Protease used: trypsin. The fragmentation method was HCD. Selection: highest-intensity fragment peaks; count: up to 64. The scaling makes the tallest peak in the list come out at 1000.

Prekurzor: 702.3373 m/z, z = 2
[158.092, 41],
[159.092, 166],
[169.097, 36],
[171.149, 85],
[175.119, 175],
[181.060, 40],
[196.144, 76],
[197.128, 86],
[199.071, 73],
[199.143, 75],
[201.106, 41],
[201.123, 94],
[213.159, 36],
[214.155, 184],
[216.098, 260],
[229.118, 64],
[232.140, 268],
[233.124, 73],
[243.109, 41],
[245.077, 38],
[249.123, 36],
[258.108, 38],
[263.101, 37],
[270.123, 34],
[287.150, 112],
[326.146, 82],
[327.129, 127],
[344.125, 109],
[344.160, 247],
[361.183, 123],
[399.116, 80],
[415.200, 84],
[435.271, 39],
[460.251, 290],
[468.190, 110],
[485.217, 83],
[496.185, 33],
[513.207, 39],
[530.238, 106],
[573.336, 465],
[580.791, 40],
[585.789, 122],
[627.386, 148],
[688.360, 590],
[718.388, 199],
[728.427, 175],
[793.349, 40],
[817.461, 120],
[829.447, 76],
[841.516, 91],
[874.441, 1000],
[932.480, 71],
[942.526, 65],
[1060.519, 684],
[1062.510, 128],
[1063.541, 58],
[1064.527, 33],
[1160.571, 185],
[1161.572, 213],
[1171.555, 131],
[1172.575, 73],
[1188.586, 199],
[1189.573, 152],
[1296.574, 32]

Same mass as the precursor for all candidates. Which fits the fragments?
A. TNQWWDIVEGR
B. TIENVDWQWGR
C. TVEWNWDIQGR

A, i.e. TNQWWDIVEGR. The counts of b and y ions that match are 12 for A, 2 for B and 3 for C.

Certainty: almost certain
Interpreted peaks: 158.092: y1-NH3, 159.092: immonium W, 175.119: y1, 199.071: b2-NH3, 201.123: int(DI-CO), 213.159: int(IV), 216.098: b2, 229.118: int(DI), 232.140: y2, 243.109: int(NQ), 326.146: b3-H2O, 327.129: b3-NH3, 344.160: b3, 361.183: y3, 415.200: int(WDI), 460.251: y4, 513.207: b4-NH3, 530.238: b4, 573.336: y5, 585.789: y9-H2O++, 688.360: y6, 874.441: y7, 1060.519: y8, 1171.555: y9-NH3, 1188.586: y9